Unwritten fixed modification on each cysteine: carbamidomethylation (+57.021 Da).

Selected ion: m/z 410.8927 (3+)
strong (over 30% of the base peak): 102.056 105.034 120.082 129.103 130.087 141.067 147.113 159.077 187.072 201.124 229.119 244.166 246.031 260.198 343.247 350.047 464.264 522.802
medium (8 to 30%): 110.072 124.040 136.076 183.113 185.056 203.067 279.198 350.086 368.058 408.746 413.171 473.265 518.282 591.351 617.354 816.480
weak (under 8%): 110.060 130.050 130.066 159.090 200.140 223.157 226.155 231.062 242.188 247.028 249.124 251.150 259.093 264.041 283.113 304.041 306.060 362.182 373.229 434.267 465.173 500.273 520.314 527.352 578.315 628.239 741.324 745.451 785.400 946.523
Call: GEVEAKVEELK
Reliability: very high
Elemental formula: C53H91N13O20
Order not shown by the fragments: G1-E2
Matched peaks: immonium E = 102.06, y1-H2O = 129.10, y1-NH3 = 130.09, y1 = 147.11, a2 = 159.08, b2 = 187.07, y2-H2O = 242.19, y2 = 260.20, y6++ = 373.23, y7++ = 408.75, y8-H2O++ = 464.26, y8++ = 473.27, y4-H2O = 500.27, y4 = 518.28, y9++ = 522.80, y10-H2O++ = 578.32, y5 = 617.35, y6 = 745.45, y7 = 816.48

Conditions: Origin (species): Homo sapiens. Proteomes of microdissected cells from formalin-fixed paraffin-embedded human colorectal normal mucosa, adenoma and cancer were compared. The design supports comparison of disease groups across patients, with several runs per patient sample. Experimental condition: material: colorectal tissue, microdissected cells (FFPE); clinical group: adenoma. The proteins underwent trypsin digestion. Fragmentation type: HCD.